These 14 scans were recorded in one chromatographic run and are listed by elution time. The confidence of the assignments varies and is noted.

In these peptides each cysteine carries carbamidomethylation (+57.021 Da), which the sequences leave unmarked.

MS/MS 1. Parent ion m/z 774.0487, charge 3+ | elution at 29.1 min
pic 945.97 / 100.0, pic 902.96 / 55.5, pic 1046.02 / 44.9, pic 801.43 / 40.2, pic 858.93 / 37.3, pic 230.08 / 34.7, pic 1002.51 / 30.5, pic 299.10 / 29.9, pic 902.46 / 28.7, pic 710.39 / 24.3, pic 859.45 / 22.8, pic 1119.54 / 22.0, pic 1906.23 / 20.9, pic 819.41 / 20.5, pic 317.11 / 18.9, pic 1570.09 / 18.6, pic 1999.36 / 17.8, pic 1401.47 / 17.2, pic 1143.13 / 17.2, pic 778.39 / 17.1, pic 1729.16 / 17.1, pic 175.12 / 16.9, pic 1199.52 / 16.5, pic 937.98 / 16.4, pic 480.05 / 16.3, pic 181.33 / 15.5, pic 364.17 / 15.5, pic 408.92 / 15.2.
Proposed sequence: NDSLSSDQSESVRPSPPKPHR (prob. 90%)
Precursor error: +1.7 ppm
Bond coverage: 6 of 20
Fragment ions:
175.12  y1
801.43  y14²⁺
902.46  y16²⁺
945.97  y17²⁺
1002.51  y18²⁺
230.08  b2
317.11  b3
299.10  b3-H2O
902.96  y16²⁺ 13C

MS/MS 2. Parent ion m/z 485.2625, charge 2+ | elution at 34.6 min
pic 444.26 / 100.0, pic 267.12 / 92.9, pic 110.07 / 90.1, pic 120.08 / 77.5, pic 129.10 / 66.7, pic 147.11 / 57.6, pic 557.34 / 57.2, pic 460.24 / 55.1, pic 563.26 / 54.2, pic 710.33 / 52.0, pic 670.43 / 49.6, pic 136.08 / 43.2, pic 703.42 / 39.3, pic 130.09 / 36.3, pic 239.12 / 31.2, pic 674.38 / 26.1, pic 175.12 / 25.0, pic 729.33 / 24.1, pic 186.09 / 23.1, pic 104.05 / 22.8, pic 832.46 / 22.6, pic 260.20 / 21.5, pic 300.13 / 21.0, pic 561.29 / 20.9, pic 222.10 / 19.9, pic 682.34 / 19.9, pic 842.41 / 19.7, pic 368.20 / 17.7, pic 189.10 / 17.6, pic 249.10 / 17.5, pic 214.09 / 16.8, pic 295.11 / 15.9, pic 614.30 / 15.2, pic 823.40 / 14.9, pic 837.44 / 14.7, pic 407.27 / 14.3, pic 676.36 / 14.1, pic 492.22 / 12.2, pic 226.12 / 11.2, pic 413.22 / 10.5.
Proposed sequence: HEGPAAFLK (prob. 99%)
Precursor error: +2.6 ppm
Bond coverage: 6 of 8
Fragment ions:
147.11  y1
260.20  y2
407.27  y3
703.42  y7
832.46  y8
492.22  b5
563.26  b6
710.33  b7
129.10  y1-H2O
130.09  y1-NH3
249.10  b2-H2O
239.12  a2
682.34  a7
226.12  internal GPA
110.07  imm H
120.08  imm F
Probable co-eluting peptide: GGGQIIPTAR, 2+, precursor 485.28. Ions: y1 175.12, b4 300.13, b5 413.22, y4 444.26, y5 557.34, y6 670.43

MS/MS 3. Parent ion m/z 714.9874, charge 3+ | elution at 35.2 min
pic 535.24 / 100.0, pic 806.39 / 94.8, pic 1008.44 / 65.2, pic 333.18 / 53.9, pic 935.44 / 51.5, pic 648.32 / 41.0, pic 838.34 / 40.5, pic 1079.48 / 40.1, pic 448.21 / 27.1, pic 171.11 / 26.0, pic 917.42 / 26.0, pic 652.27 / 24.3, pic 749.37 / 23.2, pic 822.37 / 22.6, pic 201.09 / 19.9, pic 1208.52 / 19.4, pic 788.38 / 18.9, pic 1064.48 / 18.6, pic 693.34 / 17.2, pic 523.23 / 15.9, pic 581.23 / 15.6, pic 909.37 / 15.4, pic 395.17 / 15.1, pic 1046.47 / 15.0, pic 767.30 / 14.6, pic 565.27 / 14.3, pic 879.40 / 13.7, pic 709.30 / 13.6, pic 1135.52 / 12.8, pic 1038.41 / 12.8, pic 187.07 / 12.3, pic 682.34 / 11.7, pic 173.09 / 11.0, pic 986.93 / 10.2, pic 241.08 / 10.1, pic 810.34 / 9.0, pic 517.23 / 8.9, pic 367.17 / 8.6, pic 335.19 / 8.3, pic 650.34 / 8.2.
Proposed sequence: GIADAHQEGEAEEGTISDGEK (prob. 99%)
Precursor error: +2.6 ppm
Bond coverage: 14 of 20
Fragment ions:
333.18  y3
448.21  y4
535.24  y5
648.32  y6
749.37  y7
806.39  y8
935.44  y9
1064.48  y10
1135.52  y11
986.93  y19²⁺
171.11  b2
565.27  b6
693.34  b7
822.37  b8
879.40  b9
1008.44  b10
1079.48  b11
1208.52  b12
517.23  y5-H2O
788.38  y8-H2O
917.42  y9-H2O
1046.47  y10-H2O
173.09  internal EA-CO
187.07  internal AD
201.09  internal EA
395.17  internal HQE

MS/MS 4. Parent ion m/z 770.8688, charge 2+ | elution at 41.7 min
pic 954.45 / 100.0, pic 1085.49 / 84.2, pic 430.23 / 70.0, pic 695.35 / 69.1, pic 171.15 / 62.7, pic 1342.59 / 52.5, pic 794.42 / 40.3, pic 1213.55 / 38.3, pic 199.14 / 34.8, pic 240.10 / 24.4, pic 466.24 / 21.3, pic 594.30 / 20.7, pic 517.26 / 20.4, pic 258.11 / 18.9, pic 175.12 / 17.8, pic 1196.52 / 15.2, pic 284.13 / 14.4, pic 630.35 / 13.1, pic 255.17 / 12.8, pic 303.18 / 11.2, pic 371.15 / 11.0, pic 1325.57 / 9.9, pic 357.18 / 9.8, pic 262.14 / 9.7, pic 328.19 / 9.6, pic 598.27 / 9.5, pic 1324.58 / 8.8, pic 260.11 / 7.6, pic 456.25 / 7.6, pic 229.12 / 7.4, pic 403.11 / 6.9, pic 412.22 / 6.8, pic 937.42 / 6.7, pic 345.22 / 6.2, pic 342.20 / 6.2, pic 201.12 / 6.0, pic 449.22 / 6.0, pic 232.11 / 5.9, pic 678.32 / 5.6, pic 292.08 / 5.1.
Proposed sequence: VVEQMCVTQYQR (prob. 99%)
Precursor error: +3.7 ppm
Bond coverage: 10 of 11
Fragment ions:
175.12  y1
303.18  y2
466.24  y3
594.30  y4
695.35  y5
794.42  y6
954.45  y7
1085.49  y8
1213.55  y9
1342.59  y10
199.14  b2
328.19  b3
456.25  b4
449.22  y3-NH3
678.32  y5-NH3
937.42  y7-NH3
1196.52  y9-NH3
598.27  y9-H2O²⁺
1324.58  y10-H2O
1325.57  y10-NH3
171.15  a2
201.12  internal VT
229.12  internal VE
232.11  internal QM-CO
240.10  internal EQ-H2O
258.11  internal EQ
260.11  internal QM
292.08  internal MC
357.18  internal VEQ

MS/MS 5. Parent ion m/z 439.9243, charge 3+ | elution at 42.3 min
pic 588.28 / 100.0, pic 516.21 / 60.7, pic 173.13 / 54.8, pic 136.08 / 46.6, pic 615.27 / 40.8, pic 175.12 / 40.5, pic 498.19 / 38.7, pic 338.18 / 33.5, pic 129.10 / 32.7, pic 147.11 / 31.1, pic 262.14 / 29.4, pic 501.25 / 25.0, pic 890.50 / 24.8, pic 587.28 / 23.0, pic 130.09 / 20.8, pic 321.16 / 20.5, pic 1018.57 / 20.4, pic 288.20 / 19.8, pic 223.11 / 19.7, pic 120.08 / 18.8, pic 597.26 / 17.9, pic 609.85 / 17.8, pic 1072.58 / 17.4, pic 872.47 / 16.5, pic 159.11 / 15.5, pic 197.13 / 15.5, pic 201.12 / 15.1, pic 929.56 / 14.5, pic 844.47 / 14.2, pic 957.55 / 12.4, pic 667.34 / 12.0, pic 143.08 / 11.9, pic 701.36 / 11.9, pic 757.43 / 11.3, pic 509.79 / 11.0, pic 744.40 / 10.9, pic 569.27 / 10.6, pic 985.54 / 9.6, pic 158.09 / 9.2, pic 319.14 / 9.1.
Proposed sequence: VSLQYRPVIDK (prob. 99%)
Precursor error: +4.4 ppm
Bond coverage: 6 of 10
Fragment ions:
147.11  y1
262.14  y2
890.50  y7
1018.57  y8
509.79  y8²⁺
609.85  y10²⁺
844.47  b7
129.10  y1-H2O
130.09  y1-NH3
159.11  a2
136.08  imm Y
Probable co-eluting peptide: EDRDVLSYYR, 3+, precursor 439.22. Ions: y1 175.12, y2 338.18, y3 501.25, b4 516.21, y4 588.28, b5 615.27, y5 701.36

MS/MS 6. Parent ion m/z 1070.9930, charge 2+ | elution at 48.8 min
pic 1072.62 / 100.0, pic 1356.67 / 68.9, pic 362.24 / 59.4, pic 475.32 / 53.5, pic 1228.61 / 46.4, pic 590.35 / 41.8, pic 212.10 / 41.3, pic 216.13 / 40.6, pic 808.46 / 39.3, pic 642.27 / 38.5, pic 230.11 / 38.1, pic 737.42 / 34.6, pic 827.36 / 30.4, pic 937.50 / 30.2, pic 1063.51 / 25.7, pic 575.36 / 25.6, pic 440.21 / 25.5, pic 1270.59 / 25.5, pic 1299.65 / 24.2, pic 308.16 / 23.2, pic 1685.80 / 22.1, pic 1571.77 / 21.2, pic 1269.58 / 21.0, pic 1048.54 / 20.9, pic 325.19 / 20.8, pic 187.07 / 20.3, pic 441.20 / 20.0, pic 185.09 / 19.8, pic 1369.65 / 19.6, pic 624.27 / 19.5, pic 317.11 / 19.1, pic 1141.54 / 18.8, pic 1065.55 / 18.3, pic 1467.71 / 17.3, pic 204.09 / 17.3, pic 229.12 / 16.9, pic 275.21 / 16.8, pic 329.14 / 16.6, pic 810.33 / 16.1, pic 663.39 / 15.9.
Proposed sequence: AAGEESTQVETSCESPFLAK (prob. 60%)
Fragment ions:
575.36  y5
329.14  b4

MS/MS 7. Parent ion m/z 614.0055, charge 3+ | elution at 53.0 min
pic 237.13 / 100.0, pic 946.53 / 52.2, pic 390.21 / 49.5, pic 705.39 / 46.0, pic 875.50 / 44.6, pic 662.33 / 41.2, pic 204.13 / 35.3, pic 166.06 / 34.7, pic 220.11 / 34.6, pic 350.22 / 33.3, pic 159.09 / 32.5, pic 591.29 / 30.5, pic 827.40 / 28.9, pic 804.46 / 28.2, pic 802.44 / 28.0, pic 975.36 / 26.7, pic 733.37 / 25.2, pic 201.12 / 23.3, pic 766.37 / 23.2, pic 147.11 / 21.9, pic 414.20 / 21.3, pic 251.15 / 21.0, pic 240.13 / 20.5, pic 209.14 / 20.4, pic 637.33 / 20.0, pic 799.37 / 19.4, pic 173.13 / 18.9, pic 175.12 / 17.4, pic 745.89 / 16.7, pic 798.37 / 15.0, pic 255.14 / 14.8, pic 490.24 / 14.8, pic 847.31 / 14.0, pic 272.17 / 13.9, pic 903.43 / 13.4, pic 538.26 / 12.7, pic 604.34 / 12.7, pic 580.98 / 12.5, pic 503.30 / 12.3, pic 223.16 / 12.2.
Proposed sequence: VHLTADEKAAVTTLWGK (prob. 99%)
Precursor error: +3.1 ppm
Bond coverage: 14 of 16
Fragment ions:
147.11  y1
204.13  y2
390.21  y3
503.30  y4
604.34  y5
705.39  y6
804.46  y7
875.50  y8
946.53  y9
745.89  y14²⁺
802.44  y15²⁺
580.98  y16³⁺
237.13  b2
350.22  b3
637.33  b6
766.37  b7
209.14  a2
173.13  internal VT-CO
201.12  internal VT
223.16  internal HL-CO
251.15  internal HL
159.09  imm W

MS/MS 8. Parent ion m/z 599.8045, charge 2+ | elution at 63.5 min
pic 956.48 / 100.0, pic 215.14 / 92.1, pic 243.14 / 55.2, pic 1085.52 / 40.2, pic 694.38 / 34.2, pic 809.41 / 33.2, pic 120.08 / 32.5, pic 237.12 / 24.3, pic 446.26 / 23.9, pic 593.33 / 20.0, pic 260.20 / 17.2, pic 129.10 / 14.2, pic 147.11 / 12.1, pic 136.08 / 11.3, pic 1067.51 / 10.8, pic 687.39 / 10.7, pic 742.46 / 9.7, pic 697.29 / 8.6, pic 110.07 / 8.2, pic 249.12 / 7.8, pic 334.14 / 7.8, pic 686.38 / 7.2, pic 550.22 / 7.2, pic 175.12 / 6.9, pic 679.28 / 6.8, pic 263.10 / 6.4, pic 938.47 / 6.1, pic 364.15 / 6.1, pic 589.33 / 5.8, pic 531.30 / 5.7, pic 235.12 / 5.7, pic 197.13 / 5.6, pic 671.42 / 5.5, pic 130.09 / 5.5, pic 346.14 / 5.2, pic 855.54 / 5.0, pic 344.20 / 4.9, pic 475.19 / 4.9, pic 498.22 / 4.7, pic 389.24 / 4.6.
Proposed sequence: IEFDTFGELK (prob. 99%)
Precursor error: +2.2 ppm
Bond coverage: 9 of 9
Fragment ions:
147.11  y1
260.20  y2
389.24  y3
446.26  y4
593.33  y5
694.38  y6
809.41  y7
956.48  y8
1085.52  y9
243.14  b2
129.10  y1-H2O
130.09  y1-NH3
938.47  y8-H2O
1067.51  y9-H2O
215.14  a2
249.12  internal TF
263.10  internal FD
334.14  internal FGE
346.14  internal FDT-H2O
364.15  internal FDT
120.08  imm F

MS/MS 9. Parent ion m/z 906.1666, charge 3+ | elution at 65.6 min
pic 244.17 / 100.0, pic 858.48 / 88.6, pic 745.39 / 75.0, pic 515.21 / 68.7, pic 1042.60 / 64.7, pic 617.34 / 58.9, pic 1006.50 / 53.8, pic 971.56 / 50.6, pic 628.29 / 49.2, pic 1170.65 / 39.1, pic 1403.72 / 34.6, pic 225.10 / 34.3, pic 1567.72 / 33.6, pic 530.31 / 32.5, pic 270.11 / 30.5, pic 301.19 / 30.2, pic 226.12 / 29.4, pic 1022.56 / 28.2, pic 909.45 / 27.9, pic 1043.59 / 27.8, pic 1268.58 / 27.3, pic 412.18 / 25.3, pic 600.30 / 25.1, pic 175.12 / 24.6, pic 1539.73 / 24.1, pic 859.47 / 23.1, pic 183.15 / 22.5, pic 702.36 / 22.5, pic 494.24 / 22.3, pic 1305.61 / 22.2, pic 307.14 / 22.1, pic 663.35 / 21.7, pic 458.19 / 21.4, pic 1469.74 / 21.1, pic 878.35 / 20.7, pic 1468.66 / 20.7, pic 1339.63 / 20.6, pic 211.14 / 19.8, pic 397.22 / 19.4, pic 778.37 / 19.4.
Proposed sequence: ITVSKPNGPQPQADLQALLQSGAQVR (prob. 90%)
Precursor error: +4.1 ppm
Bond coverage: 9 of 25
Fragment ions:
175.12  y1
530.31  y5
617.34  y6
745.39  y7
858.48  y8
971.56  y9
1042.60  y10
1170.65  y11
1022.56  b10
397.22  internal KPNG
412.18  internal PQAD
494.24  internal PNGPQ

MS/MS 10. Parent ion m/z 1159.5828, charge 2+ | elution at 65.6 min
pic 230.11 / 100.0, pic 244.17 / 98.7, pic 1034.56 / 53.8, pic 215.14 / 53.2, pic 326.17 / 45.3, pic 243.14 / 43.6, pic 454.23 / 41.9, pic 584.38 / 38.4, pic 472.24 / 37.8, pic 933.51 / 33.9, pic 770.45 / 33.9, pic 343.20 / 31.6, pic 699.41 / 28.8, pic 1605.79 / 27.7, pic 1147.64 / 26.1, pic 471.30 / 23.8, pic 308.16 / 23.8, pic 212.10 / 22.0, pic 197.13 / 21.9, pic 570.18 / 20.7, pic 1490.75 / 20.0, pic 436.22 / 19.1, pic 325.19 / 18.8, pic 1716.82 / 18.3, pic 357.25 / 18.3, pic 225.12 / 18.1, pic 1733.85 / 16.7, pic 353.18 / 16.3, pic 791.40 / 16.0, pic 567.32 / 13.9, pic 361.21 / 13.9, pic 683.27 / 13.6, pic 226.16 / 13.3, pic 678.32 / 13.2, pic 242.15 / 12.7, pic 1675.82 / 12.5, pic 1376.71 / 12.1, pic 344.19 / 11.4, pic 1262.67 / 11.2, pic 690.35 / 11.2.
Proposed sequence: EITQIQDNNDITYADLNLPK (prob. 99%)
Precursor error: +3.1 ppm
Bond coverage: 17 of 19
Fragment ions:
244.17  y2
357.25  y3
471.30  y4
584.38  y5
699.41  y6
770.45  y7
933.51  y8
1034.56  y9
1147.64  y10
1262.67  y11
1376.71  y12
1490.75  y13
1605.79  y14
1733.85  y15
243.14  b2
344.19  b3
472.24  b4
226.16  y2-H2O
1716.82  y15-NH3
225.12  b2-H2O
326.17  b3-H2O
454.23  b4-H2O
567.32  b5-H2O
215.14  a2
212.10  internal TQ-H2O
230.11  internal TQ
242.15  internal QI
325.19  internal NLP
343.20  internal ITQ

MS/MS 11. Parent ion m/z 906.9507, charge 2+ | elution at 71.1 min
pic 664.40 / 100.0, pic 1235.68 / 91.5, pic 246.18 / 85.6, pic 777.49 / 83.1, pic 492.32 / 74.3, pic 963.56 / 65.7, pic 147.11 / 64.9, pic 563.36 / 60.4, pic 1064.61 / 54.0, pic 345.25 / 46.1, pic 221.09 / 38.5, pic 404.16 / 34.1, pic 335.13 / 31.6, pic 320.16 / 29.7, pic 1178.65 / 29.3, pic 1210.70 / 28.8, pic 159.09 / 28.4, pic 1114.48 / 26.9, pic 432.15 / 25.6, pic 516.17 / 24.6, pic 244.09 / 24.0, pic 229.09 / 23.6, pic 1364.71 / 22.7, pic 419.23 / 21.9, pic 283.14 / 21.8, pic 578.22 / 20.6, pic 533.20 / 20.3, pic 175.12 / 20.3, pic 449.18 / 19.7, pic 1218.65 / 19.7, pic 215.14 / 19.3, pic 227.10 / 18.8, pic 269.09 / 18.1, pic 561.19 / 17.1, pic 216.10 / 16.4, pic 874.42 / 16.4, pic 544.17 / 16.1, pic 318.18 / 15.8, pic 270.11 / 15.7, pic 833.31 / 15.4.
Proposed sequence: YGNNEGNTWLTAFVVK (prob. 99%)
Precursor error: +1.4 ppm
Bond coverage: 14 of 15
Fragment ions:
147.11  y1
246.18  y2
345.25  y3
492.32  y4
563.36  y5
664.40  y6
777.49  y7
963.56  y8
1064.61  y9
1178.65  y10
1235.68  y11
1364.71  y12
221.09  b2
335.13  b3
449.18  b4
578.22  b5
1218.65  y11-NH3
432.15  b4-NH3
561.19  b5-NH3
833.31  b8-NH3
215.14  internal LT
216.10  internal NT
229.09  internal NN
244.09  internal NE
318.18  internal AFV
320.16  internal TAF
419.23  internal TAFV
159.09  imm W

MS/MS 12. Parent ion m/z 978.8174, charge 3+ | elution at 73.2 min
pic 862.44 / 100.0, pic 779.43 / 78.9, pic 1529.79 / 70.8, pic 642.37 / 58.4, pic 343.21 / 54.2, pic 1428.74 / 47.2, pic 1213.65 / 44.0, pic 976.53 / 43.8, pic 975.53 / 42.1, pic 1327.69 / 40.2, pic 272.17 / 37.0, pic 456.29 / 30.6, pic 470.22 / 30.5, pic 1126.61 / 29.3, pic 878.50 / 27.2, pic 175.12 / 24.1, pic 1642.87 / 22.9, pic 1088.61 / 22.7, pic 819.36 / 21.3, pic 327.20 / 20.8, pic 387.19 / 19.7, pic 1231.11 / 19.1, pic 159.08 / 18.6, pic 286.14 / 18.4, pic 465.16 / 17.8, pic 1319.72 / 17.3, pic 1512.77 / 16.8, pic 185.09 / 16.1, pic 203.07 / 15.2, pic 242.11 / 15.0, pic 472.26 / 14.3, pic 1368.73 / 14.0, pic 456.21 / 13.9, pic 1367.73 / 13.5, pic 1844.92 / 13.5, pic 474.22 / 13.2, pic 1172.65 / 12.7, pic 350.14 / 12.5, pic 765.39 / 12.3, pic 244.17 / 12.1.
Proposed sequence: TGLDSPSGIDFSDITTNSFTVHWIAPR (prob. 99%)
Precursor error: +3.7 ppm
Bond coverage: 17 of 26
Fragment ions:
175.12  y1
272.17  y2
343.21  y3
456.29  y4
642.37  y5
779.43  y6
878.50  y7
1126.61  y9
1213.65  y10
1327.69  y11
1428.74  y12
1529.79  y13
765.39  y13²⁺
1642.87  y14
1844.92  y16
1231.11  y22²⁺
159.08  b2
387.19  b4
474.22  b5
1512.77  y13-NH3
456.21  b5-H2O
244.17  a3
185.09  internal SP
203.07  internal DS
242.11  internal PSG
286.14  internal GLD
350.14  internal DFS
465.16  internal DFSD
470.22  internal PSGID

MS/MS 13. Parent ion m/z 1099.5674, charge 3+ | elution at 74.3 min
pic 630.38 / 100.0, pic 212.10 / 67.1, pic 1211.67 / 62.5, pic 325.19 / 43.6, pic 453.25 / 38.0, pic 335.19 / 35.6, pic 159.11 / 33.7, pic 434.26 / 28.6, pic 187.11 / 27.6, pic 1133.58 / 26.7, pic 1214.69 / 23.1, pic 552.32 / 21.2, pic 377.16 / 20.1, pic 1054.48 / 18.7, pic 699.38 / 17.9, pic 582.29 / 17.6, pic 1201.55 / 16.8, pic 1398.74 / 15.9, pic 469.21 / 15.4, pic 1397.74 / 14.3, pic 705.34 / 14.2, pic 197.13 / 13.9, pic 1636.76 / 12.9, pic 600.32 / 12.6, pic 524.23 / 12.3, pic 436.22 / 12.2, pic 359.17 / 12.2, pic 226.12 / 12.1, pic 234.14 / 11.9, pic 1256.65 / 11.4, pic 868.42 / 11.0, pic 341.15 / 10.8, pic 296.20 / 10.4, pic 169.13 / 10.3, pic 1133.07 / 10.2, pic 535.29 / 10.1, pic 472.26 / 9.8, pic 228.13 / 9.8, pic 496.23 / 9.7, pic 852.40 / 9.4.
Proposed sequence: SVFPNLQVFPALGNHDYWPQDQLPVVTSK (prob. 90%)
Precursor error: +4.2 ppm
Bond coverage: 8 of 28
Fragment ions:
234.14  y2
335.19  y3
434.26  y4
630.38  y6
1211.67  y11
1397.74  y12
699.38  y12²⁺
1133.07  y20²⁺
187.11  b2
159.11  a2
296.20  internal PVV
325.19  internal PNL
341.15  internal PQD
359.17  internal FPN
453.25  internal PNLQ
469.21  internal PQDQ
472.26  internal FPNL
552.32  internal PNLQV
582.29  internal PQDQL
1133.58  y20²⁺ 13C
1398.74  y12 13C

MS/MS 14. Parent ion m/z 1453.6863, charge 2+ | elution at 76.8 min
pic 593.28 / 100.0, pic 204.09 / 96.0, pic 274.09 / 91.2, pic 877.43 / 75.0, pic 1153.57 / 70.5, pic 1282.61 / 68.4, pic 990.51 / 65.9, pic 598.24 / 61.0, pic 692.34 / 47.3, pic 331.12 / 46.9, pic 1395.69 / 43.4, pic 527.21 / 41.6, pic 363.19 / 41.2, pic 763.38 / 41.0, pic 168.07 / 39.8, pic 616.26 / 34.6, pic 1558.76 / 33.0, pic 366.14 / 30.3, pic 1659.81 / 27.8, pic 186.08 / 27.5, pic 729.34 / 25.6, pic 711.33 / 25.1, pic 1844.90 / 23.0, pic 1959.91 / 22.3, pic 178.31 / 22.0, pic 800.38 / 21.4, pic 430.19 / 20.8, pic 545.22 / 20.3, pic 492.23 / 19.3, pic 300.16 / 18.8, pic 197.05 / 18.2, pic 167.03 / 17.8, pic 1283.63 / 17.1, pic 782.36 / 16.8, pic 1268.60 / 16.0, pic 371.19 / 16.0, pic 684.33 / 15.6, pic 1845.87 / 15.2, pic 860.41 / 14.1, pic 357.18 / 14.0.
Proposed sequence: SAGDVDALAFDGQTYIEYLNAVTESEK (prob. 99%)
Precursor error: +2.6 ppm
Bond coverage: 20 of 26
Fragment ions:
363.19  y3
492.23  y4
593.28  y5
692.34  y6
763.38  y7
877.43  y8
990.51  y9
1153.57  y10
1282.61  y11
1395.69  y12
1558.76  y13
1659.81  y14
1844.90  y16
1959.91  y17
331.12  b4
430.19  b5
545.22  b6
616.26  b7
729.34  b8
800.38  b9
527.21  b6-H2O
598.24  b7-H2O
711.33  b8-H2O
782.36  b9-H2O
300.16  internal DAL
371.19  internal DALA

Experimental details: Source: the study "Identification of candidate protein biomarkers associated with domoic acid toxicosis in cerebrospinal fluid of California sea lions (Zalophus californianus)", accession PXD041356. organism=Zalophus californianus. Proteomics of cerebrospinal fluid from stranded California sea lions to find candidate biomarkers of domoic acid toxicosis. Animals were grouped as acute toxicosis (n=8), chronic toxicosis (n=19) or no toxicosis (n=13), with 40 post-mortem CSF samples analysed label-free. Post-mortem CSF (100 µg protein) lysed in SDS/TEAB, reduced with DTT, alkylated with chloroacetamide, S-Trap trypsin digestion, C18 cleanup; nano-LC C18 65 min gradient on Orbitrap Fusion Lumos, positive mode, DDA with HCD. Conditions of this sample: material: cerebrospinal fluid; setting: stranded animals in rehabilitation, collected post-mortem. Enzymatic digestion was performed using trypsin. MS used: Orbitrap Fusion Lumos.